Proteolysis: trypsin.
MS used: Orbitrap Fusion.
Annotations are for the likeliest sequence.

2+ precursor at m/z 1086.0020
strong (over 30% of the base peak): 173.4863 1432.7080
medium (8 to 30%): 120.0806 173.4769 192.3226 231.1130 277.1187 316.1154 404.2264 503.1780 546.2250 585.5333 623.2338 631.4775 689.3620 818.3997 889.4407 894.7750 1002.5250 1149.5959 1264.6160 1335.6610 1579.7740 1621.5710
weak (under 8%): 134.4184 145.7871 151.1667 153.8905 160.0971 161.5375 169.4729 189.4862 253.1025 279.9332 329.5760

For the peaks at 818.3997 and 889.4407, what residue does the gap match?
Gap 71.0410: alanine (A), residue mass 71.0371.

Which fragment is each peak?
404.2264 [y3], 689.3620 [y6], 818.3997 [y7], 889.4407 [y8], 1002.5250 [y9], 1149.5959 [y10], 1264.6160 [y11], 1335.6610 [y12], 1432.7080 [y13], 1579.7740 [y14], 277.1187 [b2], 503.1780 [b4-H2O], 316.1154 [internal EDA], 120.0806 [immonium F]

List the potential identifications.
1) EFEDAFPADFIAEGIDQTR - 99%

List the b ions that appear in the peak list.
b2.

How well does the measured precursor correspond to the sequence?
The deviation from the calculated m/z of 1086.0000 is +1.8 ppm.

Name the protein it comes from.
Isoleucine--tRNA ligase, cytoplasmic (IARS1, P41252), residues 547 to 565.

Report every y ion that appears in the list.
y3, y6, y7, y8, y9, y10, y11, y12, y13 and y14.